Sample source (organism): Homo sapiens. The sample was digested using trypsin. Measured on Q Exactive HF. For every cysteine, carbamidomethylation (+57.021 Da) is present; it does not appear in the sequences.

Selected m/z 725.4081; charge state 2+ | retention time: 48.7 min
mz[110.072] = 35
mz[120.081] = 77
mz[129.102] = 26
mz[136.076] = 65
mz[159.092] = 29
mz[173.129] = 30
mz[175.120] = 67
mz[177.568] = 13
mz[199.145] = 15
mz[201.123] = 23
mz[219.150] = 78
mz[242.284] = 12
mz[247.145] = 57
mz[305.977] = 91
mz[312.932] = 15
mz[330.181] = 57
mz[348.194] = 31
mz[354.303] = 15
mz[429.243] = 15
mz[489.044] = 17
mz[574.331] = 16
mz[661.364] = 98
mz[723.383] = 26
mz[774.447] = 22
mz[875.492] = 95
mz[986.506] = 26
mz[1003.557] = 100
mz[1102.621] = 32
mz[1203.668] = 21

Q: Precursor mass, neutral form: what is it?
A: 1448.802 Da, i.e. (m/z − 1.00728) × 2.

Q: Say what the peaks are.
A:
F immonium 120.081
internal-VT-CO 173.129
y1 175.120
internal-VT 201.123
a2 219.150
b2 247.145
b3-H2O 330.181
b3 348.194
b4-H2O 429.243
y6 574.331
y7 661.364
y8 774.447
y9 875.492
y10 1003.557
y11 1102.621
y12 1203.668

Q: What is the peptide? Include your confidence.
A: FVTVQTISGTGALR - very strong, 99%